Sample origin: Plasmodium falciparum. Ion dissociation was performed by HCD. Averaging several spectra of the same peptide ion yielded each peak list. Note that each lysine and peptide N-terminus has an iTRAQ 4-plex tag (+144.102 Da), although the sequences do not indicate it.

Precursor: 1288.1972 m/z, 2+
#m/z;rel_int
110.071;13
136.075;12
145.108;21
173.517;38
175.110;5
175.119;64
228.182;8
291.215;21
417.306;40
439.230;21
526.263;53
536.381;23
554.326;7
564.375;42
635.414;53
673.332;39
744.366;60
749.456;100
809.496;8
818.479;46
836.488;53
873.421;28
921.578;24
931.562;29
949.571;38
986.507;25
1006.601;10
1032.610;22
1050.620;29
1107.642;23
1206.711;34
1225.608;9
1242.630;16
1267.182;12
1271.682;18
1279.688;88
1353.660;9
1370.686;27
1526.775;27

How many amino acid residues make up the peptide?
The peptide has 20 residues.

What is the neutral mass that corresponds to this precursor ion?
The calculation (m/z − 1.00728) × 2 returns 2574.380 Da.

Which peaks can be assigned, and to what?
136.075,Imm-Y
145.108,cleaved tag
175.119,y1
417.306,b1
439.230,y3
526.263,y4
536.381,a2
564.375,b2
635.414,b3
673.332,y5
744.366,y6
749.456,b4
818.479,b5-H2O
836.488,b5
921.578,a6
931.562,b6-H2O
949.571,b6
1032.610,b7-H2O
1050.620,b7
1107.642,b8
1206.711,b9
1279.688,prec-NH3^2

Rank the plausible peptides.
KFANSLTGVQQQLQAFSTYR
Est. probability: 0.99
Alternatives: none in contention

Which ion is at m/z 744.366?
The peak at m/z 744.366 is assigned to y6, which represents the last 6 residues (AFSTYR), charge 1+.

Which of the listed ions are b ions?
b1, b2, b3, b4, b5, b6, b7, b8 and b9.